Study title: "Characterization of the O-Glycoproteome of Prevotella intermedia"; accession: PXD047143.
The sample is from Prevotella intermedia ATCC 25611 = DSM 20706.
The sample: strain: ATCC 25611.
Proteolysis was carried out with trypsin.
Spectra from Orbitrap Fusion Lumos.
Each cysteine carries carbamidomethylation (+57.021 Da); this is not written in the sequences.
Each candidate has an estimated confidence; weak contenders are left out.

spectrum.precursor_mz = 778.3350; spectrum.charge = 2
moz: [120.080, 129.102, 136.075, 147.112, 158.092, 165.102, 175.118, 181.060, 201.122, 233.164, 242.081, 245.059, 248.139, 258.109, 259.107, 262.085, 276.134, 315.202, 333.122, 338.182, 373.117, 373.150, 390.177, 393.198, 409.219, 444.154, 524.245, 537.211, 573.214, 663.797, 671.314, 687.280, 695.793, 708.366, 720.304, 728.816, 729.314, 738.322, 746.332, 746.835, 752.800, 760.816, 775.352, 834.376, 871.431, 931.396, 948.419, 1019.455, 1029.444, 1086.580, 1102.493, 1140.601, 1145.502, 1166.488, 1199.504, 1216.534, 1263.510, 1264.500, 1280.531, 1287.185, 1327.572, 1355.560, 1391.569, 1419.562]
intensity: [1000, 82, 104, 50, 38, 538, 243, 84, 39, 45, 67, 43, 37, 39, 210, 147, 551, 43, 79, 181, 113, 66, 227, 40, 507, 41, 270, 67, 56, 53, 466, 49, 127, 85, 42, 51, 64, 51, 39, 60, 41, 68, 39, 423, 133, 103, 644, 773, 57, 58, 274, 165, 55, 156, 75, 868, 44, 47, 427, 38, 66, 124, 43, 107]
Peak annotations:
- imm. F, 120.080
- imm. Y, 136.075
- y1-NH3, 158.092
- y1, 175.118
- a2, 248.139
- b2-NH3, 259.107
- int NM[+15.9949], 262.085
- b2, 276.134
- int NM[+15.9949]A, 333.122
- y2, 338.182
- b3-NH3, 373.150
- b3, 390.177
- y3, 409.219
- y4, 524.245
- b4, 537.211
- y5, 671.314
- y11-H2O++, 695.793
- parent-CH4SO++, 746.332
- parent-CH4SO++ isotope, 746.835
- y6, 834.376
- y7-NH3, 931.396
- y7, 948.419
- y8, 1019.455
- y9-CH4SO, 1102.493
- y9, 1166.488
- y10-CH4SO, 1216.534
- y10-NH3, 1263.510
- y10, 1280.531
- y11-NH3, 1391.569
Call: FQNM[+15.9949]ANYFDAYR, 99%
PTMs: oxidation on M4; Elemental formula: C70H94N18O21S; Theoretical neutral mass: 1554.6562 Da; Mass error: -0.5 ppm; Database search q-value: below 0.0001; Observed mass: 1554.655 Da; Order taken from the database: F1-Q2